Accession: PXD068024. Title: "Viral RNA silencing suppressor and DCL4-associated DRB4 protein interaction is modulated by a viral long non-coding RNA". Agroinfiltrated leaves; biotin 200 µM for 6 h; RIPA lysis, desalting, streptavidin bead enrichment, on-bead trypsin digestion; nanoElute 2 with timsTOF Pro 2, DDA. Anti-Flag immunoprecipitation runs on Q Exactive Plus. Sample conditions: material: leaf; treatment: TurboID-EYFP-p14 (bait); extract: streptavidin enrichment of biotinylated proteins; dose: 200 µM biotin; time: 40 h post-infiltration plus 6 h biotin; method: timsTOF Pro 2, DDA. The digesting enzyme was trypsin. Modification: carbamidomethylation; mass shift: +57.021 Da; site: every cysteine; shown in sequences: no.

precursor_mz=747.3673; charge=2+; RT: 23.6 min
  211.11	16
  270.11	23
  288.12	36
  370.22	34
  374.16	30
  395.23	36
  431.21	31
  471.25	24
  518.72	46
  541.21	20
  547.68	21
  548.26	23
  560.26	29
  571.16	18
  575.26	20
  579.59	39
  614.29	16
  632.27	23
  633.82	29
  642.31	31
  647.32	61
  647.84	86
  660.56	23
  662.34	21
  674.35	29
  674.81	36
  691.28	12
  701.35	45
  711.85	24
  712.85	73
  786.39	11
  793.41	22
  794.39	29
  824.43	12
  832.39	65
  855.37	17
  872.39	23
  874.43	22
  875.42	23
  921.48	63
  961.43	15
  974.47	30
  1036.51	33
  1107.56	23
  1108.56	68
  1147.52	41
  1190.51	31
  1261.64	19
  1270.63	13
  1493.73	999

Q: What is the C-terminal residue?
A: Lysine (K)

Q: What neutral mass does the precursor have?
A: (m/z − 1.00728) × 2 = 1492.720 Da.

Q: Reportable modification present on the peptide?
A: No, nothing to report.

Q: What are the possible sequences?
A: AESVADKMEWLSK
Confidence: 99%

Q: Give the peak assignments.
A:
- 1493.73: precursor
- 832.39: b8
- 921.48: y7
- 647.32: y11++
- 701.35: b7
- 1147.52: b10
- 288.12: b3
- 1036.51: y8
- 711.85: y12++
- 270.11: b3-H2O
- 1107.56: y9
- 793.41: y6
- 662.34: y5
- 961.43: b9